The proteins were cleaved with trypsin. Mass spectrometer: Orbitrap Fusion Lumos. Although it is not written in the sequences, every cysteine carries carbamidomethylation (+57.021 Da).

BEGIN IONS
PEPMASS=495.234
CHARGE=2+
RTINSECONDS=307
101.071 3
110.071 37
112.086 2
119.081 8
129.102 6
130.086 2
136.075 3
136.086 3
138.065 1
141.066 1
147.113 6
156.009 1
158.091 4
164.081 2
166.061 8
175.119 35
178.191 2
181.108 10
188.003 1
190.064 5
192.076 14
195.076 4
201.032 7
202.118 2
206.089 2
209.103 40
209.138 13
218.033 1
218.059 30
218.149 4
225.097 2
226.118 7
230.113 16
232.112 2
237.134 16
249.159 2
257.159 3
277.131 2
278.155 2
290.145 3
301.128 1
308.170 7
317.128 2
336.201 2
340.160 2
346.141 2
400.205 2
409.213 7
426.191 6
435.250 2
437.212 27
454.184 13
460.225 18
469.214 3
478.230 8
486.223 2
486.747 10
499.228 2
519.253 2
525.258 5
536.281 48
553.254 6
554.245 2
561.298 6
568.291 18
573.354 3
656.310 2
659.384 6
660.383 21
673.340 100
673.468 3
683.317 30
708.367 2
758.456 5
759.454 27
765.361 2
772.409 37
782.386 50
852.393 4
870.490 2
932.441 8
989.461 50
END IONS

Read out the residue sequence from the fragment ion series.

The precursor at m/z 495.234, charge 2+, has a neutral mass of 988.453 Da.

Starting from water plus a proton (19.018), the y series reads from the C-terminus:
y1 175.119: +156.101 = R
y2 290.145: +115.026 = D
y3 437.212: +147.067 = F
y4 536.281: +99.069 = V
y5 673.340: +137.059 = H
y6 772.409: +99.069 = V
y7 932.441: +160.032 = C(+57.02)
Final y -> MH+: 57.02 = G

Start at 1.007 (a proton) and follow the b series from the N-terminus:
b2 218.059: +217.052 = possibly C(+57.02) + G
b3 317.128: +99.069 = V
b4 454.184: +137.056 = H
b5 553.254: +99.070 = V
MH+ - H2O - last b ion: 418.20 = a gap, left open

The matched peptide is GCVHVFDR, calculated mass 988.455 Da.

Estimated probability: 99%
Peak identities: 110.071 (H immonium); 112.086 (R-NH3 immonium); 158.091 (y1-NH3); 175.119 (y1); 190.064 (a2); 209.138 (int VH-CO); 218.059 (b2); 237.134 (int VH); 277.131 (b5 2+); 290.145 (y2); 317.128 (b3); 336.201 (int VHV); 426.191 (a4); 437.212 (y3); 454.184 (b4); 499.228 (int HVFD); 519.253 (y4-NH3); 525.258 (a5); 536.281 (y4); 553.254 (b5); 656.310 (y5-NH3); 673.340 (y5); 772.409 (y6); 932.441 (y7); 989.461 (parent)
Apparently also in the isolation window: AHVDMYVR [z=2] - 209.103 (b2); 308.170 (b3); 568.291 (y4); 683.317 (y5); 782.386 (y6)